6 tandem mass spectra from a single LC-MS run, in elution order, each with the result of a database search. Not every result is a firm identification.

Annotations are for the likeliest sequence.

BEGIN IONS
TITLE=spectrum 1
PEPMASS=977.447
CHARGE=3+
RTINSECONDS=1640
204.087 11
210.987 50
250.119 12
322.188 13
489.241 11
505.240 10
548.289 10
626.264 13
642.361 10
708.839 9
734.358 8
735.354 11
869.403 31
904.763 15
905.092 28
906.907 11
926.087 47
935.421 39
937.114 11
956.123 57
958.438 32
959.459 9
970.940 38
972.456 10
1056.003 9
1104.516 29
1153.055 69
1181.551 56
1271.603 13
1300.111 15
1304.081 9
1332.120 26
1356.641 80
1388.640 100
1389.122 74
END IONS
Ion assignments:
489.241  y5+
708.839  y15++
906.907  y19++
935.421  y20++
970.940  y21++
1056.003  y23++
1104.516  y24++
1153.055  y25++
1181.551  y26++
1332.120  y29++
1388.640  y30++
626.264  b7+
972.456  b21++
1300.111  y29-CH4SO++
1356.641  y30-CH4SO++
250.119  b3-H2O+
505.240  b6-CH4SO+
956.123  precursor-CH4SO+++
Candidates:
#1 GPP(+15.99)GPM(+15.99)GPPGLAGPP(+15.99)GESGREGAP(+15.99)GAEGSP(+15.99)GR [0.35]

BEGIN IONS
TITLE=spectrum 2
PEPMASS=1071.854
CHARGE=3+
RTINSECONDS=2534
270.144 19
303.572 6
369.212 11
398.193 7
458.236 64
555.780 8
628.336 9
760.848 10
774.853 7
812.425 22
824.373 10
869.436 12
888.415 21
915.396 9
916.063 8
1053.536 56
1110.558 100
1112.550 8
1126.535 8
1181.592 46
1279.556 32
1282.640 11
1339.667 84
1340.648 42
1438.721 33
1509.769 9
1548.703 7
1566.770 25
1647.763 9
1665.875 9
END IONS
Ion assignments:
458.236  y4+
628.336  y6+
812.425  y8+
869.436  y9+
1053.536  y11+
1110.558  y12+
555.780  y12++
1181.592  y13+
1282.640  y14+
1339.667  y15+
1438.721  y16+
1509.769  y17+
1566.770  y18+
1665.875  y19+
1279.556  b14+
1548.703  b17+
774.853  b17++
1647.763  b18+
824.373  b18++
888.415  b20++
270.144  int P(+15.99)GV
369.212  int P(+15.99)GVV
Candidates:
#1 GPSGP(+15.99)P(+15.99)GPDGNKGEP(+15.99)GVVGAVGTAGPSGPSGLPGER [0.10]
#2 GPSGPP(+15.99)GP(+15.99)DGNKGEP(+15.99)GVVGAVGTAGPSGPSGLPGER [0.10]
#3 GP(+15.99)SGPP(+15.99)GPDGNKGEP(+15.99)GVVGAVGTAGPSGPSGLPGER [0.10]
Same sequence; the site is what is uncertain.

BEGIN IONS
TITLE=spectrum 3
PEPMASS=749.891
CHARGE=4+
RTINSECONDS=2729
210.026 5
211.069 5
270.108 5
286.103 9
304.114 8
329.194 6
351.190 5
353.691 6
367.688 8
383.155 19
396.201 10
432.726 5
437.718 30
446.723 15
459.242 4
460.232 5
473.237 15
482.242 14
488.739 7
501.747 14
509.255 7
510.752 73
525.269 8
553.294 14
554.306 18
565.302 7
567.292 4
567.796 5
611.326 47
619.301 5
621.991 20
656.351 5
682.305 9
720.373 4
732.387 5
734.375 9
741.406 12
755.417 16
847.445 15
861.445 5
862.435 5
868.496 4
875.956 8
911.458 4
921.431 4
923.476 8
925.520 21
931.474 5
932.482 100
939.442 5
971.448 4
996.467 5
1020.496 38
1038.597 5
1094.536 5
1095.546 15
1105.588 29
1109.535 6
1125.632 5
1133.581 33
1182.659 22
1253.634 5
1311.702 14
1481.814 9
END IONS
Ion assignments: -
Candidates: unidentified

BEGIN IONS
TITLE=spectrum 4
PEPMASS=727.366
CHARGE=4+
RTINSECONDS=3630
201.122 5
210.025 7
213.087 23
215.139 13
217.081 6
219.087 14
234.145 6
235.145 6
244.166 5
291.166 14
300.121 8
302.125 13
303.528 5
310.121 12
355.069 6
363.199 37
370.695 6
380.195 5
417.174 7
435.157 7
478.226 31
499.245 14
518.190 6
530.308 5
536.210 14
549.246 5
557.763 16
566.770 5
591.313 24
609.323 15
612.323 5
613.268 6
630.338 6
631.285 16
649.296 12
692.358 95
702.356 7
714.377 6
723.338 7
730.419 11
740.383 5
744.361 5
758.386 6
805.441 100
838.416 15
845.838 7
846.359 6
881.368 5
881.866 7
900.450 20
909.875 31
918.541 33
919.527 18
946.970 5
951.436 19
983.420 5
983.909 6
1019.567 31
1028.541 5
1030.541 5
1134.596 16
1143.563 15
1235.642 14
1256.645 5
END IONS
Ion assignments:
234.145  y2+
291.166  y3+
714.377  y6+
900.450  y8+
1028.541  y9+
1143.563  y10+
1256.645  y11+
702.356  y12++
838.416  y15++
380.195  b3+
630.338  b5+
758.386  b6+
499.245  b4-H2O+
612.323  b5-H2O+
740.383  b6-H2O+
370.695  b6-H2O++
215.139  a2+
Candidates:
#1 ELHHLQEQNVSNAFLDKGEFYIGSK via the M+3 peak [0.95]

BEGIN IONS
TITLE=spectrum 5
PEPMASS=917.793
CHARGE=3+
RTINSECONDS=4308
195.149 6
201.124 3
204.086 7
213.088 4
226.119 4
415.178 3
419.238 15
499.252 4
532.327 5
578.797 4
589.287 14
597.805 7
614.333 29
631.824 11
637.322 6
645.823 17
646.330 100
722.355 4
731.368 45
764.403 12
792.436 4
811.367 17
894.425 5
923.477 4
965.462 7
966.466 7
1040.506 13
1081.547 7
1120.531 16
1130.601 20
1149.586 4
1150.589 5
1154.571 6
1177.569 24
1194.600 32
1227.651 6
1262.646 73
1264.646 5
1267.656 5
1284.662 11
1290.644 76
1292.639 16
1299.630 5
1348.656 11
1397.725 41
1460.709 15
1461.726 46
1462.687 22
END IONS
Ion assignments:
419.238  y3+
532.327  y4+
792.436  y6+
923.477  y7+
1081.547  y9+
1194.600  y10+
597.805  y10++
646.330  y11++
1348.656  y12+
1461.726  y13+
731.368  y13++
764.403  b8+
1120.531  b12+
1177.569  b13+
589.287  b13++
1290.644  b14+
645.823  b14++
1460.709  b16+
1130.601  y10-CH4SO+
1227.651  y11-CH4SO+
614.333  y11-CH4SO++
1397.725  y13-CH4SO+
637.322  b14-NH3++
722.355  b16-NH3++
1262.646  a14+
Candidates:
#1 GPP(+15.99)GRP(+15.99)GLP(+15.99)GADGLP(+15.99)GPP(+15.99)GTMLM(+15.99)LPFR [0.35]

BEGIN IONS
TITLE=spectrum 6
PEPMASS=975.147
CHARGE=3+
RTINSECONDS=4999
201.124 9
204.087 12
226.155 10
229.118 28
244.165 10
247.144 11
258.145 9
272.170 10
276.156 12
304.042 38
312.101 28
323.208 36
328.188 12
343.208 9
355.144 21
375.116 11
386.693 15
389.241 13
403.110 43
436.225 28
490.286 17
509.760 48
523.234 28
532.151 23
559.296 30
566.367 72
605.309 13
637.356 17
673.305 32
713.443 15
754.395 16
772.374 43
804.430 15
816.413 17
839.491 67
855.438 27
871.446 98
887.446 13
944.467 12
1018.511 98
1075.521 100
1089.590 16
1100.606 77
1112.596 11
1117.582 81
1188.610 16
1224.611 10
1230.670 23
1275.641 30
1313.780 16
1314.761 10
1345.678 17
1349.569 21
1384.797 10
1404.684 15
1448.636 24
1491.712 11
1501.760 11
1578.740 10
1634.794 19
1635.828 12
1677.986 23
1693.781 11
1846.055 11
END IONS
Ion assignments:
276.156  y2+
389.241  y3+
490.286  y4+
637.356  y5+
1075.521  y19++
673.305  b6+
772.374  b7+
386.693  b7++
871.446  b8+
436.225  b8++
1018.511  b9+
509.760  b9++
1117.582  b10+
559.296  b10++
1230.670  b11+
1345.678  b12+
258.145  y2-H2O+
1501.760  b14-H2O+
944.467  b18-H2O++
1089.590  a10+
201.124  int SI
229.118  int LD
247.144  int VF
328.188  int LDV
Candidates:
#1 RC(+57.02)GALDVVFVIDSSESIGYTN(+0.98)FTLEK via the M+2 peak [0.80]
#2 RC(+57.02)GALDVVFVIDSSESIGYTNFTLEK via the M+3 peak [0.10]
Deamidation and a 13C precursor both add about 1 Da.

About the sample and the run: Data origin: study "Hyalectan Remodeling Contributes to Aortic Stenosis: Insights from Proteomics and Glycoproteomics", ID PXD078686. Origin (species): Homo sapiens. Human aortic valve leaflets from heart transplant donors (controls) and from patients with calcific aortic valve disease, the latter split into noncalcified and calcified regions, were profiled by extracellular matrix proteomics to study hyalectan remodelling. This dataset holds the guanidine hydrochloride (core matrisome) extracts. Sample details: material: aortic valve leaflet; extract: 4 M guanidine hydrochloride extract (core matrisome), deglycosylated. enzyme=trypsin. Tandem mass spectra were obtained on Q Exactive HF by means of HCD fragmentation.